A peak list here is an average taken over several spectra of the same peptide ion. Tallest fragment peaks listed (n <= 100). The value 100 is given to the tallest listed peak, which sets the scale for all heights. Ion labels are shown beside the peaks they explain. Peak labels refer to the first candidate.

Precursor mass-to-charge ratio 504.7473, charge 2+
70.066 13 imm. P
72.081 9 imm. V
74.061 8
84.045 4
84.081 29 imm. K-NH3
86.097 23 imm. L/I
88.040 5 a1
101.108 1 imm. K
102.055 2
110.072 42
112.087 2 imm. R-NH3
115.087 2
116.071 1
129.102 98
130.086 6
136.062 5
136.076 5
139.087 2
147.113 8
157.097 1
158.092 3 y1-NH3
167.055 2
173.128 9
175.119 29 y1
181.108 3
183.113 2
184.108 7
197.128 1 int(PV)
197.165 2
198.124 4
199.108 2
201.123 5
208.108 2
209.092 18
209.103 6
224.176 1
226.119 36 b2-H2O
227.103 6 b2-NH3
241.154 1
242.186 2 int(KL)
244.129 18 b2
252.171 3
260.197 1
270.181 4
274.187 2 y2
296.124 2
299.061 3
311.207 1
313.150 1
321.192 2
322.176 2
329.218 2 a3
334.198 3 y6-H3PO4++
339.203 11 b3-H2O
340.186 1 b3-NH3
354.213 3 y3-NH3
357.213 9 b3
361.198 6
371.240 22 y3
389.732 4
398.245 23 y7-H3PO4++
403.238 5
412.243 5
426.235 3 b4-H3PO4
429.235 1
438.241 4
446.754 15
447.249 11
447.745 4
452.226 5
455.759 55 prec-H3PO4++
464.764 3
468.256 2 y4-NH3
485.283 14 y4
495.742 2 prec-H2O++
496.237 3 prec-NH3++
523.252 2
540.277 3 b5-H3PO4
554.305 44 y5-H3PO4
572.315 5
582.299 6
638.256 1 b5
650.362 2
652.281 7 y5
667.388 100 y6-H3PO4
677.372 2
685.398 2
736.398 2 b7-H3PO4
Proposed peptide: DKLS(ph)NPVR
Confidence: firm, 99%
Calculated monoisotopic mass: 1007.4801 Da
Matched intensity: 59%
Bonds covered: 6 of 7
Source protein: Phosphoglycerate kinase (pgk, P0A799)
Protein positions: 83-90
Stretches of unproven order: D1-K2

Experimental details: The sample derives from Escherichia coli. Spectra were acquired by HCD fragmentation.